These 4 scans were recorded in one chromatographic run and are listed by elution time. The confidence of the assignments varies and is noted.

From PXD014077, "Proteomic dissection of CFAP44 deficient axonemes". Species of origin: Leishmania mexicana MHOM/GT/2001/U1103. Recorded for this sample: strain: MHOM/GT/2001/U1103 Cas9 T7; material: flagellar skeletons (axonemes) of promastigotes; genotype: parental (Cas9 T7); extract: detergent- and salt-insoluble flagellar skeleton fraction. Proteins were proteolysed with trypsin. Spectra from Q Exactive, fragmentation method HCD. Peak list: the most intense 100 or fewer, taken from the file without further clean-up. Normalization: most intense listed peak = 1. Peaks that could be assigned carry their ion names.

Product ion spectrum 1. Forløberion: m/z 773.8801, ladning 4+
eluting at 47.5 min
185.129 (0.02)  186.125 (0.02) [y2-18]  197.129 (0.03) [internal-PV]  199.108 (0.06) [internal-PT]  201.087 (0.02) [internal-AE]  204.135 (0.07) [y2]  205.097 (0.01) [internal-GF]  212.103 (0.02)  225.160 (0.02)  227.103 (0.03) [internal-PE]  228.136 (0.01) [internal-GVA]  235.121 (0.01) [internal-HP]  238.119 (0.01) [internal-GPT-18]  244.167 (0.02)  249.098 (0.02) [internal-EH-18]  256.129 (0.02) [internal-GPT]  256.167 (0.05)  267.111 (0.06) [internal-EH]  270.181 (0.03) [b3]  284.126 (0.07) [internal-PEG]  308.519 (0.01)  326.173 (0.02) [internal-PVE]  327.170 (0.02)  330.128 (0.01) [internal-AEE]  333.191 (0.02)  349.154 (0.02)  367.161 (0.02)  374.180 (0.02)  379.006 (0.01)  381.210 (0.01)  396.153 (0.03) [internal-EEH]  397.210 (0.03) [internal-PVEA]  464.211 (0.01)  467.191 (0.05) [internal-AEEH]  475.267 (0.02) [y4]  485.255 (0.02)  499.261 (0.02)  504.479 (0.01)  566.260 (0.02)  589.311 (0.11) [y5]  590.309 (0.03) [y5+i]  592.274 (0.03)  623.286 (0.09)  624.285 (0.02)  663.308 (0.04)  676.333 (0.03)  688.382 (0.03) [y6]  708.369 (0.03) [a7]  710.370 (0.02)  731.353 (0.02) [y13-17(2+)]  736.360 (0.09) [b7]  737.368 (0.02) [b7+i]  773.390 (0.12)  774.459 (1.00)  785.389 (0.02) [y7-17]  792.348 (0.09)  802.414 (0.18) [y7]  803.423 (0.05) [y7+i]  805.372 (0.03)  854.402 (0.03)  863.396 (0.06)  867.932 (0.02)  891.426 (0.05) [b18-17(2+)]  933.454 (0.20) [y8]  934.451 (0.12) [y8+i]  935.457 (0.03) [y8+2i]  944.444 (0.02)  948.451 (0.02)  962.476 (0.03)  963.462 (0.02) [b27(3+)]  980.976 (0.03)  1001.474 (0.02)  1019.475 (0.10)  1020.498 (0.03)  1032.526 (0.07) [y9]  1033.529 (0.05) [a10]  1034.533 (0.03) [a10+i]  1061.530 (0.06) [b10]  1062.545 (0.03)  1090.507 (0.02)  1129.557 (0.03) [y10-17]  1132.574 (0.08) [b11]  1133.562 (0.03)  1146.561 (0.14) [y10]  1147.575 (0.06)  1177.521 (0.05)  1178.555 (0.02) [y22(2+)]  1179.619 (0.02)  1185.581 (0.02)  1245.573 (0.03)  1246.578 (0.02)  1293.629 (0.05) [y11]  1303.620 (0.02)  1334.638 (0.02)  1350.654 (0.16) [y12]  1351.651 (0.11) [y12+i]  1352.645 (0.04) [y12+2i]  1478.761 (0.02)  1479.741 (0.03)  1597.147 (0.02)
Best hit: LGVAEEHPVEAPEGPTQGFNVMNVNRDGK selected as M+1
Match probability: 98%
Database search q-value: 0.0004
Order taken from the database: L1-V3, A4-H7, P8-E10, P12-Q17, R26-D27, G28-K29

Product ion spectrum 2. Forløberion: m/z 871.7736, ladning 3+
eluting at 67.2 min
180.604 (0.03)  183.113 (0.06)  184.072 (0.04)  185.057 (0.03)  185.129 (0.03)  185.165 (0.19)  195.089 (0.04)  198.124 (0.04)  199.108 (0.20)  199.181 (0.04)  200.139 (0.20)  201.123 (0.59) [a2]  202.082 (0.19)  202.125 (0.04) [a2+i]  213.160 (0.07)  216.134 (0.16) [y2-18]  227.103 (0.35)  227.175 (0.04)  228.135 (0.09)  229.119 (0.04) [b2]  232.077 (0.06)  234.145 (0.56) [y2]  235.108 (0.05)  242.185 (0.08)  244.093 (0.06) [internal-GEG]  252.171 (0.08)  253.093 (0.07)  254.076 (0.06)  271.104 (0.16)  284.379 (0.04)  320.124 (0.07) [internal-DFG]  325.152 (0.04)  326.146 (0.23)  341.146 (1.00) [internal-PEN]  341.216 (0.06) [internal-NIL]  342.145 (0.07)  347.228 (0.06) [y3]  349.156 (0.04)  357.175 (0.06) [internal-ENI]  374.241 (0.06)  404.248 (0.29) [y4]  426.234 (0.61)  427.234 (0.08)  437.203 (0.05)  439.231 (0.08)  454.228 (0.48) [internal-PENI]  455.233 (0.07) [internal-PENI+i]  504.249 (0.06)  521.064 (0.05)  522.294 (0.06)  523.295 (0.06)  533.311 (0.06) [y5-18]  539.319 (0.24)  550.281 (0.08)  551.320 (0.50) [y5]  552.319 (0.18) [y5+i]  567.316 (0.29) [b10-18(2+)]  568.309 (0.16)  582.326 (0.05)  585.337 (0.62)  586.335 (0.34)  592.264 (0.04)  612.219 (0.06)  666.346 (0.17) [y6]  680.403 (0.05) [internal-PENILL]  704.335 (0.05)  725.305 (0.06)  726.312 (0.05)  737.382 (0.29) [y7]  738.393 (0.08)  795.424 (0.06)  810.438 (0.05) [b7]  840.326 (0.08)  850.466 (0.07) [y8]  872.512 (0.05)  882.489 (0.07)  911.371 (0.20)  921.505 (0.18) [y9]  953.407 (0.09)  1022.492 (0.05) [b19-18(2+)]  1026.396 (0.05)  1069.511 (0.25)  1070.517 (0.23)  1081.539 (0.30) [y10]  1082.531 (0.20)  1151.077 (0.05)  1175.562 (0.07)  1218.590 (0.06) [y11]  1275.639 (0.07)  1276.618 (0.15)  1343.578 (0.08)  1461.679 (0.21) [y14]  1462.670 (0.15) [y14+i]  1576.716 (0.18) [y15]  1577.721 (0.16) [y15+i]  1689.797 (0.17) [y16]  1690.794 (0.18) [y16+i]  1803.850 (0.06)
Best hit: DLKPENILLDGEGHC(+57.02)ALADFGLSK selected as M+1
Match probability: 98%
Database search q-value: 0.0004
Order taken from the database: D1-L2, K3-I7, G11-G13, S23-K24

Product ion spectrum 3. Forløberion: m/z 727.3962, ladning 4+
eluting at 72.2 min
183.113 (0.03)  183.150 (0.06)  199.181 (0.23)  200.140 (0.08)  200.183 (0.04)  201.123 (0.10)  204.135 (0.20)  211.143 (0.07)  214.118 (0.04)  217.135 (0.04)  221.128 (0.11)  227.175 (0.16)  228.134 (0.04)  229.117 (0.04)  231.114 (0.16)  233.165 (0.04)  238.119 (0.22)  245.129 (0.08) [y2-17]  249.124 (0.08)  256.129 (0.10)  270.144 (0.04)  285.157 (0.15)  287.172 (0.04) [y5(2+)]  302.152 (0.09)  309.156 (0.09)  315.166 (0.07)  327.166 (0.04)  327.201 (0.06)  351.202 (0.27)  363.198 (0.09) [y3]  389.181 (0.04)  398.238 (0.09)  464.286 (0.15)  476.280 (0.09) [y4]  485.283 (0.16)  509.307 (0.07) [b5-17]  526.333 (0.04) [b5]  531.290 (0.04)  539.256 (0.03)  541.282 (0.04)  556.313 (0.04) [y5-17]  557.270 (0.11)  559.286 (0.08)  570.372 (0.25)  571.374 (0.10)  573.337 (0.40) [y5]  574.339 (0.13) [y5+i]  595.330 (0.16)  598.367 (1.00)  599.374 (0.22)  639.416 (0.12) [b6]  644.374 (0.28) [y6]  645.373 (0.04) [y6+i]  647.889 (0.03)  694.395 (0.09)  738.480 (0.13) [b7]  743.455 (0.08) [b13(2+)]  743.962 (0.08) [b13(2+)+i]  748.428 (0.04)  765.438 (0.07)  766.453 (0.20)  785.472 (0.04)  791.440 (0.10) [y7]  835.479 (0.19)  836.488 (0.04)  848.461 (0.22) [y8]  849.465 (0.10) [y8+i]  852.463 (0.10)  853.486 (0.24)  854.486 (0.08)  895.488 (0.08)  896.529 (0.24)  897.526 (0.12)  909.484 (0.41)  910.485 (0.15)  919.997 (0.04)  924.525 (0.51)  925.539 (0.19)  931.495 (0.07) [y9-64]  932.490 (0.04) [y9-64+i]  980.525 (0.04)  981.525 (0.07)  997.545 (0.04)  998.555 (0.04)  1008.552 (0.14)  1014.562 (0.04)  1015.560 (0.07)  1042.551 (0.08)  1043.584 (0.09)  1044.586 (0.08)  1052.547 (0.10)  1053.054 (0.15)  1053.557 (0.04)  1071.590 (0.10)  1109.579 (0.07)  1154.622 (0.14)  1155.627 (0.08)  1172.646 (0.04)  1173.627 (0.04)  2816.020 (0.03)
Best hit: KLAVNLVPFPRLHFFMM(+15.99)GFAPLTSR selected as M+1
Match probability: 45%
Runners-up: KLAVNLVPFPRLHFFM(+15.99)MGFAPLTSR selected as M+1 - 40%
Localization is not certain.

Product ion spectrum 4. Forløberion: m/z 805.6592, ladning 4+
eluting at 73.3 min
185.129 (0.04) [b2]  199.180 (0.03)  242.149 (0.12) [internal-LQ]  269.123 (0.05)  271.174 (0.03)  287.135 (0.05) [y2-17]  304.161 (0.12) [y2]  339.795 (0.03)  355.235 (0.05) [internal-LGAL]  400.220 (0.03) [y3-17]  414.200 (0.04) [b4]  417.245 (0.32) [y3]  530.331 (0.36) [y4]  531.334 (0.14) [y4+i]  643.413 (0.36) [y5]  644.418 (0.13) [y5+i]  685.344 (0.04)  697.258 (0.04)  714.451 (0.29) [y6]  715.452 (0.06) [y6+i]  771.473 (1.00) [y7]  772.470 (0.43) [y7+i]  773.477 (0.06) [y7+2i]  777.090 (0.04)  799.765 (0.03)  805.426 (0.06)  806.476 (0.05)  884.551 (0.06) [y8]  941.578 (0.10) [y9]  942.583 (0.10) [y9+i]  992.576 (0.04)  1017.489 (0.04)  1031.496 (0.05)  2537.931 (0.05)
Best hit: LADNC(+57.02)TGLQGFMVFHAVGGGTGSGLGALLLER selected as M+1
Match probability: 90%
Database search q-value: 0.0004
Order taken from the database: L1-A2, D3-N4, C5-S23, E31-R32